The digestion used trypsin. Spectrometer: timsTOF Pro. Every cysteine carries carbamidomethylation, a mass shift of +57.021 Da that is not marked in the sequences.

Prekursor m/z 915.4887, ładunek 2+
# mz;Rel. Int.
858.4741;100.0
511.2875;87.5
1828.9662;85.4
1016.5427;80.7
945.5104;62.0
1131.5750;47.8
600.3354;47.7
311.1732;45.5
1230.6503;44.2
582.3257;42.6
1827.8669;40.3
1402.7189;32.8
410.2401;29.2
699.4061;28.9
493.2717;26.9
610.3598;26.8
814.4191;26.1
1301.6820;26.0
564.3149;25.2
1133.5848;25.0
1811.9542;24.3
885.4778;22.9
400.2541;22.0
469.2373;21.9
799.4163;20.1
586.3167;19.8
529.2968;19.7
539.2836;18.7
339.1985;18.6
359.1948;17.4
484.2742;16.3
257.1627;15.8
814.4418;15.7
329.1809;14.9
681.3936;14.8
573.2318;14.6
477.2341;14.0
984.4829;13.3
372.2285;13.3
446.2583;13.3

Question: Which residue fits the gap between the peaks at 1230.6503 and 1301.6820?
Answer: Observed 71.0317, residue mass 71.0371, matched to alanine (A).

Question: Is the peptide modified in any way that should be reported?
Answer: No modification to report.

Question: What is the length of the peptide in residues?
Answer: It has 19 residues.

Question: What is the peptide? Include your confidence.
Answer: LGASVTAVDASPMAIEVAK
Est. probability: 0.99

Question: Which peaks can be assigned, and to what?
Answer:
446.2583 → y4
858.4741 → y8
945.5104 → y9 +S
1016.5427 → y10 +A
1131.5750 → y11 +D
1230.6503 → y12 +V
1301.6820 → y13 +A
1402.7189 → y14 +T
329.1809 → b4
529.2968 → b6 +VT
600.3354 → b7 +A
699.4061 → b8 +V
814.4418 → b9 +D
885.4778 → b10 +A
311.1732 → b4-18
410.2401 → b5-18
511.2875 → b6-18
582.3257 → b7-18
681.3936 → b8-18
359.1948 → internal-ASVT

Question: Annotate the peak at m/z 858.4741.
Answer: m/z 858.4741 represents y8, namely the last 8 residues (PMAIEVAK), charge 1+.